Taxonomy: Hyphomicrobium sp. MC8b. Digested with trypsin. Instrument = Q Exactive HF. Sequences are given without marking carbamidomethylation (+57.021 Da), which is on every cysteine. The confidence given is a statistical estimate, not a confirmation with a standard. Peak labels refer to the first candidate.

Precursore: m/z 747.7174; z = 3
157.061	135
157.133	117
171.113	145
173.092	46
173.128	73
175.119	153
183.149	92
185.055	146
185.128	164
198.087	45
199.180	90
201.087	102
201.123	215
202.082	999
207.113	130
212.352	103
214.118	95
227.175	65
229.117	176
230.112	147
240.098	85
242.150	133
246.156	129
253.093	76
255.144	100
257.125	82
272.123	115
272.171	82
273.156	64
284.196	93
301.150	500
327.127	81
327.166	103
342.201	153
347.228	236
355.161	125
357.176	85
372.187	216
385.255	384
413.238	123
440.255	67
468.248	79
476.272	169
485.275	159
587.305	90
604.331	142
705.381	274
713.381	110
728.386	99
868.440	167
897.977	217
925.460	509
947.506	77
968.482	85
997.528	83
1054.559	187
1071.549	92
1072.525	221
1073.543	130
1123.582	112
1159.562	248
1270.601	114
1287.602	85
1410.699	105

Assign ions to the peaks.
* 347.228 = y3
* 476.272 = y4
* 604.331 = y5
* 705.381 = y6
* 868.440 = y7
* 925.460 = y8
* 1072.525 = y9
* 1159.562 = y10
* 202.082 = b2
* 301.150 = b3
* 372.187 = b4
* 485.275 = b5
* 713.381 = b7
* 587.305 = y5-NH3
* 1270.601 = y11-NH3
* 185.055 = b2-NH3
* 355.161 = b4-NH3
* 468.248 = b5-NH3
* 273.156 = a3
* 157.133 = internal AL-CO
* 171.113 = internal VA
* 173.128 = internal SI-CO
* 185.128 = internal AL
* 199.180 = internal LL-CO
* 201.123 = internal SI
* 214.118 = internal NV
* 227.175 = internal LL
* 229.117 = internal LD
* 230.112 = internal TQ
* 242.150 = internal LQ
* 257.125 = internal QQ
* 284.196 = internal VAL
* 342.201 = internal LLD
* 357.176 = internal DLQ
* 413.238 = internal ALLD

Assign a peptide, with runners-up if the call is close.
1) SNVALLDLQQSFGYTQESIK - 99%

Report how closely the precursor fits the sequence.
Theory gives m/z 747.7181; the error is then -0.9 ppm.

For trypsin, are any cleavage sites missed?
Zero.

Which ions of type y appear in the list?
y3, y4, y5, y6, y7, y8, y9 and y10.

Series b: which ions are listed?
b2, b3, b4, b5 and b7.